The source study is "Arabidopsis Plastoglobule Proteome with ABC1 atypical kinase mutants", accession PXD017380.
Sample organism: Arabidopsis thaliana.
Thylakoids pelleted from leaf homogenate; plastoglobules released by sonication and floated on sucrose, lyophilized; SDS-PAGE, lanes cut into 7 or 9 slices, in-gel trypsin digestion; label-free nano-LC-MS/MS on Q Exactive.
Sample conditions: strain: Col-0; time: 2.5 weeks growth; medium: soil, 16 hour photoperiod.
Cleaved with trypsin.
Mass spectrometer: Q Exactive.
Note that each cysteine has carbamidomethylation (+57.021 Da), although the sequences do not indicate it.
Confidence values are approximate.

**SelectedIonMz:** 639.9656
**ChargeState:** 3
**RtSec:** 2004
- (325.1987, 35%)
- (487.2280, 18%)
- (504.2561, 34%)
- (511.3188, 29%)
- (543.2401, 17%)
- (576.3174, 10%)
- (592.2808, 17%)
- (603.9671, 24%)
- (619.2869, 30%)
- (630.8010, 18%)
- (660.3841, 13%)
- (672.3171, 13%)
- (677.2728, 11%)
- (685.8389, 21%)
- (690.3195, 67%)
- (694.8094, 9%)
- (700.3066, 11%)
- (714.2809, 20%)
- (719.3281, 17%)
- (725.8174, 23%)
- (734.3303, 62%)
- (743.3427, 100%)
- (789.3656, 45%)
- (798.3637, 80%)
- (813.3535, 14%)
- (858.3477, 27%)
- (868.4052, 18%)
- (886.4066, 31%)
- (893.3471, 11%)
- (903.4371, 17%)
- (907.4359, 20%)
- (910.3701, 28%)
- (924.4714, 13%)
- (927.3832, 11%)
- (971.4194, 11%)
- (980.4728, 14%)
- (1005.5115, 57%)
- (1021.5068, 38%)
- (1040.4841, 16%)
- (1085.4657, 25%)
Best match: M(ox)IQPQTYLNVADNSGAR and an aluminium ion in place of three protons (+23.958 Da), position not fixed by the fragments
ID confidence: 25%
Next best: MIQP(ox)QTYLNVADNSGAR plus an aluminium ion in place of three protons (+23.958 Da), site not determined, 15%
The fragments leave the site open.
Explained peaks (first sequence): y5-NH3 487.2280, y5 504.2561, y7 714.2809, y8 813.3535, y9-NH3 910.3701, y9 927.3832, y10 1040.4841